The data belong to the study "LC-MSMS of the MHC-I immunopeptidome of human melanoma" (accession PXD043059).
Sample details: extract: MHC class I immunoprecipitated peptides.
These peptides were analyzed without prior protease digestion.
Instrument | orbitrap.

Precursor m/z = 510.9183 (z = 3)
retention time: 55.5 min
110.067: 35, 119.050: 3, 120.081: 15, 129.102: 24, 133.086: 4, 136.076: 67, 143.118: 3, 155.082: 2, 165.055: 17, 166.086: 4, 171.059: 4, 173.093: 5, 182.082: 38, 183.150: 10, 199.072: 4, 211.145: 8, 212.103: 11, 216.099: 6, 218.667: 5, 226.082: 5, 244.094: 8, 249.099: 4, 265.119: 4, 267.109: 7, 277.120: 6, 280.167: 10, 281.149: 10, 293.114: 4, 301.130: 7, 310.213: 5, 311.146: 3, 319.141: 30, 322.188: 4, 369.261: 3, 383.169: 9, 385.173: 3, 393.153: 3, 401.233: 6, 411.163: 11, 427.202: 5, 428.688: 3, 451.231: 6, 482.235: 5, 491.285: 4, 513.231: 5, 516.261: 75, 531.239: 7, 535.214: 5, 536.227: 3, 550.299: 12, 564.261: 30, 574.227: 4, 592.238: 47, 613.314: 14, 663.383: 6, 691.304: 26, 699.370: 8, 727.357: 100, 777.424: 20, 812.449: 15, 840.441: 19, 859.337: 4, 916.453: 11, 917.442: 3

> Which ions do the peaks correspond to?
136.076 -> Y immonium, 182.082 -> y1+, 212.103 -> PN internal, 249.099 -> EH-H2O internal, 267.109 -> EH internal, 301.130 -> y2-H2O+, 319.141 -> y2+, 401.233 -> b3+, 411.163 -> GSEH internal, 516.261 -> b4+, 535.214 -> y4+, 574.227 -> y5-H2O+, 592.238 -> y5+, 613.314 -> b5+, 691.304 -> y6+, 727.357 -> b6+, 812.449 -> a7+, 840.441 -> b7+

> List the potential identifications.
RIMDPNIVGSEHY (confident)

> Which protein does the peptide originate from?
ATP synthase F(1) complex subunit beta, mitochondrial (ATP5F1B, P06576), residues 406 to 418.

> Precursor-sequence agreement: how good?
The theoretical m/z is 510.9172, which gives an error of +2.2 ppm.

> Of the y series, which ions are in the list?
y1, y2, y4, y5 and y6.